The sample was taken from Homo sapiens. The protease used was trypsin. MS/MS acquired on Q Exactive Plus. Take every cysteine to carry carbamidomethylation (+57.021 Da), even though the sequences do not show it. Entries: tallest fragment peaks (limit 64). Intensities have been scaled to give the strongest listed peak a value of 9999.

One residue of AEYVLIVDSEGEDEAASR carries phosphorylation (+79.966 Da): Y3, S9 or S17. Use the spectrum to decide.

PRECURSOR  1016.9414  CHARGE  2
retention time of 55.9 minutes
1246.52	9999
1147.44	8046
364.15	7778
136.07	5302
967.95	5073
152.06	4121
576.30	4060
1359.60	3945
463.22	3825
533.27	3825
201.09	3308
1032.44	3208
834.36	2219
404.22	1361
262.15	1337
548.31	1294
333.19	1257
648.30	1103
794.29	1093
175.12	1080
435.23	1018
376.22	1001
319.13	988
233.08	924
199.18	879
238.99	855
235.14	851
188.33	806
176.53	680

Modification at S9 explains b3 at 364.15, b4 at 463.22 and b5 at 576.30; modification at Y3 does not. The ions y4 at 404.22, y5 at 533.27 and y8 at 834.36 fit S9 and not S17. Site = S9; peptide = AEYVLIVDS[Phospho]EGEDEAASR.

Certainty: near certain
Peak annotations: 136.07 imm. Y, 175.12 y1, 201.09 b2, 262.15 y2, 333.19 y3, 364.15 b3, 376.22 int. YVL, 404.22 y4, 435.23 a4, 463.22 b4, 533.27 y5, 548.31 a5, 576.30 b5, 648.30 y6, 834.36 y8, 967.95 prec-H3PO4^2+, 1032.44 y10-H3PO4, 1147.44 y11-H3PO4, 1246.52 y12-H3PO4, 1359.60 y13-H3PO4